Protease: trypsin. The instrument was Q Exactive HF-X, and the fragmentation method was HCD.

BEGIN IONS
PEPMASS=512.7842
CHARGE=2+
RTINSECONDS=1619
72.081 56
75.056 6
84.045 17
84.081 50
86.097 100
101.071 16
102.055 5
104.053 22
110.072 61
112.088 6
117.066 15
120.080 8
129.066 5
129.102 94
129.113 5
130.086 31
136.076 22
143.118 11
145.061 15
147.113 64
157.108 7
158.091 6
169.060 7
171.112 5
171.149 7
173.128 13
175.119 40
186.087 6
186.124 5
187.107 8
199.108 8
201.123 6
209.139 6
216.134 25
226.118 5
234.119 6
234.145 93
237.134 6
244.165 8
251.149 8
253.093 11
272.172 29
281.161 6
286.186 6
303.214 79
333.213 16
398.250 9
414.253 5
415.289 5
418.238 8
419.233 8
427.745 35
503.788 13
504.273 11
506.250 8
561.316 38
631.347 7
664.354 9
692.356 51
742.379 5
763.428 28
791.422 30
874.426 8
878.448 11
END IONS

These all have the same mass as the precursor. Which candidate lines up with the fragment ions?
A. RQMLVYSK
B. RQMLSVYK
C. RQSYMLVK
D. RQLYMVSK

RQLYMVSK, choice D.

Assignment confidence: firm
Peaks accounted for: Imm-L/I (86.097), y1-H2O (129.102), y2 (234.145), y1 (147.113), Imm-V (72.081), b5 (692.356), Imm-K-NH3 (84.081), b4 (561.316), y1-NH3 (130.086), b6 (791.422), a6 (763.428), y2-H2O (216.134), Imm-Y (136.076), Imm-M (104.053), Imm-Q-NH3 (84.045), Imm-Q (101.071), y3 (333.213), prec-NH3²⁺ (504.273), b7 (878.448), b3 (398.250), a5 (664.354), internal-VS (187.107), Imm-R-NH3 (112.088), b4²⁺ (281.161), a1 (129.113)